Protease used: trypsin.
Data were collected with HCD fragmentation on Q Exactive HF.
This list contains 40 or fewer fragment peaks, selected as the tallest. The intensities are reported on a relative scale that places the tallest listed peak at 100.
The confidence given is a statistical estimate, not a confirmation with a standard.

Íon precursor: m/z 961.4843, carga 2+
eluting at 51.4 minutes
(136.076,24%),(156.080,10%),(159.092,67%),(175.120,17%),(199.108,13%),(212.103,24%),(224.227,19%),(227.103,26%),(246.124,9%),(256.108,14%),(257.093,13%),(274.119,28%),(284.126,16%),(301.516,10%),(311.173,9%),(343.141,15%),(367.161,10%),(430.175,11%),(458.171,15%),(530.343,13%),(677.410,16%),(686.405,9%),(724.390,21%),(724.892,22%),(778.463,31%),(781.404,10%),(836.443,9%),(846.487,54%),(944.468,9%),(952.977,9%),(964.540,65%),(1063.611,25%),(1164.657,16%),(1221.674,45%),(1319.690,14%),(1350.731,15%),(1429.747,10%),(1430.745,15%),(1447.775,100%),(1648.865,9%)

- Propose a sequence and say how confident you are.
  1. WSSNPEGTVWTFNLRK	99%

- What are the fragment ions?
  imm. W 159.092, int(PE-28) 199.108, int(NP) 212.103, int(PE) 227.103, a2 246.124, b2-18 256.108, b2 274.119, int(PEG) 284.126, b3-18 343.141, b4-17 458.171, y4 530.343, y5 677.410, y12^2+ 724.390, y12^2+ iso1 724.892, y6 778.463, y13^2+ 781.404, precursor-17^2+ 952.977, y7 964.540, y8 1063.611, y9 1164.657, y10 1221.674, y11 1350.731, y12-18 1429.747, y12-17 1430.745, y12 1447.775, y14 1648.865

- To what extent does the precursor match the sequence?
  From the calculated m/z, 961.4814, an error of +3.0 ppm follows.

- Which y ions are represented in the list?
  y4, y5, y6, y7, y8, y9, y10, y11, y12, y13 and y14.

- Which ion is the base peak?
  That peak, m/z 1447.775, is y12: the last 12 residues (PEGTVWTFNLRK), charge 1+.